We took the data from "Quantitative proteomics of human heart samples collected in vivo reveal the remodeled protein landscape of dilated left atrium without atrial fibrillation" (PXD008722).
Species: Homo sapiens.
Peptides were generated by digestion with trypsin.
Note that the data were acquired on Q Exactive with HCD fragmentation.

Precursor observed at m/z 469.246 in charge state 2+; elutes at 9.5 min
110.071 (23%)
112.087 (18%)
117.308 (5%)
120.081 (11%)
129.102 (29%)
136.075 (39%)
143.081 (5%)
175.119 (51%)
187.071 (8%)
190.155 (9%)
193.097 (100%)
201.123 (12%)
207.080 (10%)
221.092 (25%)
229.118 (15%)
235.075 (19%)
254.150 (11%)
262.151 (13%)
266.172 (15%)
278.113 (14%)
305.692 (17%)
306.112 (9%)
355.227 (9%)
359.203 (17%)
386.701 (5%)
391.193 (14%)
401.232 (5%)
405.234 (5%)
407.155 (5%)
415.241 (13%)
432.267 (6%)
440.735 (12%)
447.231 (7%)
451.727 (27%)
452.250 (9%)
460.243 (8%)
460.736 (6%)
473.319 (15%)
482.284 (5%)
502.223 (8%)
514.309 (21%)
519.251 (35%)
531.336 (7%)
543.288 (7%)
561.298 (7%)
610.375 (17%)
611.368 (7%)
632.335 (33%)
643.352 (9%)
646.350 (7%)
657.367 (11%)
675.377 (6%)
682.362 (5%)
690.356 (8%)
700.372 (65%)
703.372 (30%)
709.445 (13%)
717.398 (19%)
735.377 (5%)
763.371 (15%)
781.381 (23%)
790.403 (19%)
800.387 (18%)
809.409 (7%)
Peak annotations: 175.119 (y1 +R); 432.267 (y3 +TR); 531.336 (y4 +V); 266.172 (y4++); 717.398 (y6 +GE); 359.203 (y6++); 440.735 (y7++ +Y); 221.092 (b2 +GY); 278.113 (b3 +G); 407.155 (b4 +E); 763.371 (b7 +VTR); 415.241 (y3-NH3); 514.309 (y4-NH3); 643.352 (y5-NH3); 700.372 (y6-NH3); 193.097 (a2); 735.377 (a7); 460.243 (p-H2O++); 460.736 (p-NH3++); 187.071 (internal GE); 201.123 (internal VT); 229.118 (internal EV); 112.087 (imm. R-NH3); 136.075 (imm. Y)
Peptide: GYGEVTRR [99%]
Mods: none
Theoretical neutral mass: 936.4777 Da
Bonds covered: 6 of 7
Species: Homo sapiens
Neutral mass: 936.477 Da
Order not fixed by the main ion series: T6-R7